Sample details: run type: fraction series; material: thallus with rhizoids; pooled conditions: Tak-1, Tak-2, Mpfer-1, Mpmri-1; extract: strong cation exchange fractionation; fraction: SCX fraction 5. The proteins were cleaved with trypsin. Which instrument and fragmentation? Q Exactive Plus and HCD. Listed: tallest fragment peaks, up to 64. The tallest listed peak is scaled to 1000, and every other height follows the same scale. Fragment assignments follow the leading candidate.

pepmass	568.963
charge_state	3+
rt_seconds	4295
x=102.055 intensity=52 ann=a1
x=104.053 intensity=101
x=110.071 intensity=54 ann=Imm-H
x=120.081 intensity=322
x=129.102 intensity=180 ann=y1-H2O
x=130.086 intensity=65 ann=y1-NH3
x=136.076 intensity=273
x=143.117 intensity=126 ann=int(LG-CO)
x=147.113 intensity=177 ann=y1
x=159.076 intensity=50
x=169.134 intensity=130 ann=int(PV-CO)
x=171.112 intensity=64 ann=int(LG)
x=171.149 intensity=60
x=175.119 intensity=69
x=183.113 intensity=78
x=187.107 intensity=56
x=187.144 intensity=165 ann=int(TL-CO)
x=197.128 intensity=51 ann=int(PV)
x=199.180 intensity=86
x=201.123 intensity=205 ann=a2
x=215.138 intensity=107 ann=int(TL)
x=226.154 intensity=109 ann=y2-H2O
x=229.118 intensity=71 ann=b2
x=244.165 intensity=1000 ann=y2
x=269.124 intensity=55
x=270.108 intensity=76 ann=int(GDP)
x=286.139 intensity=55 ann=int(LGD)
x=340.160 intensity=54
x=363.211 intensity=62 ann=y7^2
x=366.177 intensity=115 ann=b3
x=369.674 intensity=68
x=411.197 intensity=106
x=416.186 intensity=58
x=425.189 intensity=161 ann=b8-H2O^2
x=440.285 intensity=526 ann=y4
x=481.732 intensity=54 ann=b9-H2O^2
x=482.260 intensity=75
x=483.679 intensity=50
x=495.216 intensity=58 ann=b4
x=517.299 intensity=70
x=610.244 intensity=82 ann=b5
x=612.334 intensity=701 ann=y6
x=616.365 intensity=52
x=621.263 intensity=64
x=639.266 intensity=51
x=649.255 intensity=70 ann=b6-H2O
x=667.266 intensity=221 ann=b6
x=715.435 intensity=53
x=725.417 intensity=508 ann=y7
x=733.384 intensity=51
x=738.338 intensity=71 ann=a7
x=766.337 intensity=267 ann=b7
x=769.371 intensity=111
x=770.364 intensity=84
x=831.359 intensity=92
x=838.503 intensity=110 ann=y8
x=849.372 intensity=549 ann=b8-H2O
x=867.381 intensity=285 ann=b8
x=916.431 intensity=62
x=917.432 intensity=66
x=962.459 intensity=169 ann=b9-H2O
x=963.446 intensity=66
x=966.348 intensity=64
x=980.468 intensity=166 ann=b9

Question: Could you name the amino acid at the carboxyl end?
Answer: K = lysine.

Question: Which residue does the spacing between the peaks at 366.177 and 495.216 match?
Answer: The two peaks differ by 129.039; this matches glutamate (E), residue mass 129.043.

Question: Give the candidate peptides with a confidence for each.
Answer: EVHEDGVTLLGDPVPK, confident

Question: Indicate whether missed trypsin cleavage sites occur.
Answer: No missed sites.

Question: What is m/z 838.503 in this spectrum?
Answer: m/z 838.503 represents y8, namely the last 8 residues (LLGDPVPK), charge 1+.

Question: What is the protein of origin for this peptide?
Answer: Cytochrome P450 (AXG93_793s1060, A0A176W385), residues 420 to 435.